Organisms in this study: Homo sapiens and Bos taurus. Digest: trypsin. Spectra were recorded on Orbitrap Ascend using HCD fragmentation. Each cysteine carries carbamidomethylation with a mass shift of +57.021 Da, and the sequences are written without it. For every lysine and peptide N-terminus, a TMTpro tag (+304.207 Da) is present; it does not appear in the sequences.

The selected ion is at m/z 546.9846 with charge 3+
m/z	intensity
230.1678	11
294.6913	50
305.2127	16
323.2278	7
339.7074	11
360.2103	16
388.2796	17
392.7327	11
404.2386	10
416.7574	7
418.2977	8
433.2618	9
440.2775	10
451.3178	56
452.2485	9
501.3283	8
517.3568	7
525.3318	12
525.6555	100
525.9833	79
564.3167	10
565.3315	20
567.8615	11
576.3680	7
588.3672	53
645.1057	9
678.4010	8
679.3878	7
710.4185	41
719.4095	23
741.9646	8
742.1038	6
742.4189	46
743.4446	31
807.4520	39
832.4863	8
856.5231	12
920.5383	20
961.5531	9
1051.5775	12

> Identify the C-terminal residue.
Lysine, written K.

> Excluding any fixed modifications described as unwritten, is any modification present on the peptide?
Yes. Mods: oxidation on M1.

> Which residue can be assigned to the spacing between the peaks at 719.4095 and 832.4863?
The gap is 113.0768, which matches leucine or isoleucine (L/I), residue mass 113.0841.

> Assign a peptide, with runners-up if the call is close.
M(+15.99)ILEIMHK
Posterior probability: 0.99

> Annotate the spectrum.
* 451.3178 = y1+ +K
* 588.3672 = y2+ +H
* 294.6913 = y2++
* 719.4095 = y3+ +M
* 360.2103 = y3++
* 832.4863 = y4+ +I
* 416.7574 = y4++
* 961.5531 = y5+ +E
* 452.2485 = b1+ +M(+15.99)
* 565.3315 = b2+ +I
* 678.4010 = b3+ +L
* 807.4520 = b4+ +E
* 920.5383 = b5+ +I
* 1051.5775 = b6+ +M
* 525.6555 = parent-CH4SO+++
* 305.2127 = intact tag